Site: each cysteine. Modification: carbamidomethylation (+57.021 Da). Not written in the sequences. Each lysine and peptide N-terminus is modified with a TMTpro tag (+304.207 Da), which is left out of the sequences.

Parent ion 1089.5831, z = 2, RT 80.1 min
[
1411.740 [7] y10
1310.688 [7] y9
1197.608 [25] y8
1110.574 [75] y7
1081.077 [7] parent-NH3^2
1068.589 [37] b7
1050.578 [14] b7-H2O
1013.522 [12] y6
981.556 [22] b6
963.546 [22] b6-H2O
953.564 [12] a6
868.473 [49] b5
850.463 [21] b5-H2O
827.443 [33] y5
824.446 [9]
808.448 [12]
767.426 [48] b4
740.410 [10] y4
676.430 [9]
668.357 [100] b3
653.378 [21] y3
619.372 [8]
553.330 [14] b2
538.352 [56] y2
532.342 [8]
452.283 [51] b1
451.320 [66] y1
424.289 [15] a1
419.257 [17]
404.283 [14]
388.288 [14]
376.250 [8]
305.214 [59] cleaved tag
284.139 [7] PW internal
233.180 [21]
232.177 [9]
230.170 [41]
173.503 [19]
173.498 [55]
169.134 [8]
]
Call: FTDVTLSPWSSDSK
Reliability: high
Modified residues: only the fixed ones
Theoretical neutral mass: 2177.1501 Da
Intensity explained: 76%
Backbone bonds with an ion: 13 of 13
Protein: Protein Aster-A (Gramd1a, Q3KR56)
Species: Rattus norvegicus
Neutral mass: 2177.152 Da

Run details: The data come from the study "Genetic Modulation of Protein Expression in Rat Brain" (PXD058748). Sample origin: Rattus norvegicus. The sample: material: whole brain. Protein cleavage by trypsin. Setup: Orbitrap Fusion, HCD.